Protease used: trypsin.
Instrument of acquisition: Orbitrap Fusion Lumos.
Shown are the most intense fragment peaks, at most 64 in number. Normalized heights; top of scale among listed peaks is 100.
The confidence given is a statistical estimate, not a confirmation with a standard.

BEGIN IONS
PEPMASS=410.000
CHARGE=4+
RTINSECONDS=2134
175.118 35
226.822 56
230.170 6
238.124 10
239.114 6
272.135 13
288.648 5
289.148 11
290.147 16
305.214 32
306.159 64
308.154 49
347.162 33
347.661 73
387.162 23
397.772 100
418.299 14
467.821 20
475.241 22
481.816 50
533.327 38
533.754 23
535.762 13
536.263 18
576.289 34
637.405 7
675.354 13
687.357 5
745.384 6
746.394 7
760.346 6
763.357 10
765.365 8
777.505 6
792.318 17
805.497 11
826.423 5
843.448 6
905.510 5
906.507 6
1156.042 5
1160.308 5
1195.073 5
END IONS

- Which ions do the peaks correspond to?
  {"y1 +R": 175.118, "y3 +HY": 475.241, "y3²⁺": 238.124, "y4 +T": 576.289, "y4²⁺": 288.648, "y5 +V": 675.354, "y6 +A": 746.394, "y7 +P": 843.448, "b2²⁺ +[+304.2071]-GK[+304.2071]": 397.772, "b4²⁺ +PA": 481.816, "y7-NH3": 826.423, "b2-NH3": 777.505, "cleaved tag": 305.214}

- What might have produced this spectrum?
  [+304.2071]-GK[+304.2071]PAVTHYR - almost certain